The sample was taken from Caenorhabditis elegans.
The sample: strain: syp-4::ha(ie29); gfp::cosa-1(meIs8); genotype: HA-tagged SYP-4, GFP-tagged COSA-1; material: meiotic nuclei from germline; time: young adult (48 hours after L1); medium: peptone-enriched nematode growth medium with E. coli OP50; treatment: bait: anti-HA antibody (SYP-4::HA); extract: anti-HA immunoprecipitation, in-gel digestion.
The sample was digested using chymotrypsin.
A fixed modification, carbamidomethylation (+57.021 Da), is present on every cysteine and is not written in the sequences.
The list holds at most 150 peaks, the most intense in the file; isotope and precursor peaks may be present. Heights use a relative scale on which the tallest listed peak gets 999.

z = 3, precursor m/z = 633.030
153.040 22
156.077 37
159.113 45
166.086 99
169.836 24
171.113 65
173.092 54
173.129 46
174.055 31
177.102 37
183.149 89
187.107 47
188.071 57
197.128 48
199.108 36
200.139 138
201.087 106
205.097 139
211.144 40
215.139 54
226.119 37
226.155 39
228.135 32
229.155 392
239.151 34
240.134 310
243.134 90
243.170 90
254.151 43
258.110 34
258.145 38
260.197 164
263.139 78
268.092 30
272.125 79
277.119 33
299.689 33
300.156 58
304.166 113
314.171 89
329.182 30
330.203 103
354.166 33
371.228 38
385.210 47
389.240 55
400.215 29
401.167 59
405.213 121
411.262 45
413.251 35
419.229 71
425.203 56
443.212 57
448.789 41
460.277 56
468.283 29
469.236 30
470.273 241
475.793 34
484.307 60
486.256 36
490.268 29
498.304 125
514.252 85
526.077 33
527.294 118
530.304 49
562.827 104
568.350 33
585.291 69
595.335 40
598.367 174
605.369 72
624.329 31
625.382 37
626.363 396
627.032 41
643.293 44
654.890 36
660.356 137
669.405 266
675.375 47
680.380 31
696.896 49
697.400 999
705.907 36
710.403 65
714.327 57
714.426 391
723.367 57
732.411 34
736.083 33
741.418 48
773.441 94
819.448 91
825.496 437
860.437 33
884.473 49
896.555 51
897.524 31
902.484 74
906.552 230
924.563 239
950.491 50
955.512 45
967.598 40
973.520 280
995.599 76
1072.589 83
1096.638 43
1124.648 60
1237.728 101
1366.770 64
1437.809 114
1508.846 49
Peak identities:
171.113	internal VA
173.092	internal AE-CO
200.139	internal AK
201.087	internal AE
215.139	internal EL-CO
228.135	internal GVA
239.151	b2-NH3
240.134	internal EK-H2O
243.134	internal EL
243.170	y2-NH3
258.145	internal EK
260.197	y2
272.125	internal VDG
300.156	internal VAE
314.171	internal AEL
329.182	internal AEK
371.228	y3-H2O
385.210	internal LEAA
389.240	y3
401.167	internal EAAE
413.251	b8++
443.212	internal AELE
460.277	y4
470.273	b4
498.304	b10++
527.294	b5
562.827	b11++
598.367	a6
626.363	b6
627.032	precursor-H2O+++
660.356	y6
669.405	a7
675.375	b13-NH3++
680.380	b7-NH3
697.400	b7
710.403	b14-H2O++
773.441	y7
819.448	b16++
825.496	b8
884.473	y8-H2O
902.484	y8
906.552	b9-H2O
924.563	b9
955.512	y9-H2O
973.520	y9
995.599	b10
1072.589	y10
1124.648	b11
1237.728	b12
1366.770	b13
1437.809	b14
1508.846	b15
What it could be:
#1 VRVDGVAKVAELEAAEKL | very strong
Molecular formula: C83H145N23O27
Theoretical neutral mass: 1896.0680 Da
Share of listed intensity explained: 63%
Organism: Caenorhabditis elegans
Peptide ends: one end was not made by the enzyme
Order not fixed by the main ion series: V1-D4, K17-L18